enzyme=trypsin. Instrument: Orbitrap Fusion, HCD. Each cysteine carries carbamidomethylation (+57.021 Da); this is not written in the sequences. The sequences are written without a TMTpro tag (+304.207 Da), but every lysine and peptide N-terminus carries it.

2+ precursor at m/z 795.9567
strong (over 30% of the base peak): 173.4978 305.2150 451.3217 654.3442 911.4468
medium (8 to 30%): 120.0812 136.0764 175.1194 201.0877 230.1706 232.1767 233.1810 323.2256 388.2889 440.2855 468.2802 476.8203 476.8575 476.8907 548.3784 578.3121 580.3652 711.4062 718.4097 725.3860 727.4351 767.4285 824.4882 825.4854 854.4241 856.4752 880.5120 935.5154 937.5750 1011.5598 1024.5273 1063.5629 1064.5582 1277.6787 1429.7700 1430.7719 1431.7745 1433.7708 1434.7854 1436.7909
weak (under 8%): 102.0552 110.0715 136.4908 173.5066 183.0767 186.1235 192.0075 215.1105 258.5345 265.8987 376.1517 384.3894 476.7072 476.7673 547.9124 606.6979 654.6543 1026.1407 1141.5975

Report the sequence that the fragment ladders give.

The precursor sits at m/z 795.9567 with charge 2+, so the neutral mass is 1589.899 Da.

Series: y; read from: C-terminus; start: water plus a proton (19.018):
y1 451.3217: +432.3039 = K(+304.21)
y2 580.3652: +129.0435 = E
y3 711.4062: +131.0410 = M
y4 824.4882: +113.0820 = L/I
y5 937.5750: +113.0868 = L/I
Final y -> MH+: 653.33 = a gap that could be W + Y, after taking off the terminal +304.21

b ladder, read from the N-terminal end, beginning with a proton (1.007):
b1 468.2802: +467.2729 = Y with the terminal +304.21
b? 654.3442: +186.0640 = a gap that could be W, or A + D, or E + G
b? 767.4285: +113.0843 = L/I
b? 880.5120: +113.0835 = L/I
b? 1011.5598: +131.0478 = M
Difference between MH+ less water and the last b ion: 561.34 = a gap that could be E + K(+304.21)

These steps get as far as Y[186.0640 Da]LLMEK, leaving the gaps open. Each L may be isoleucine.

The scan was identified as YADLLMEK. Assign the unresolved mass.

The gap of 186.0640 is AD, calculated 186.064.
Whole peptide: calculated 1589.898 Da, measured 1589.899.

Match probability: 99%
Annotation: {"imm(E)": 102.0552, "imm(Y)": 136.0764, "cleaved tag": 305.2150, "a1+": 440.2855, "y1+": 451.3217, "b1+": 468.2802, "y2+": 580.3652, "b3+": 654.3442, "y3+": 711.4062, "b4+": 767.4285, "y4+": 824.4882, "b5+": 880.5120, "y5+": 937.5750, "b6+": 1011.5598}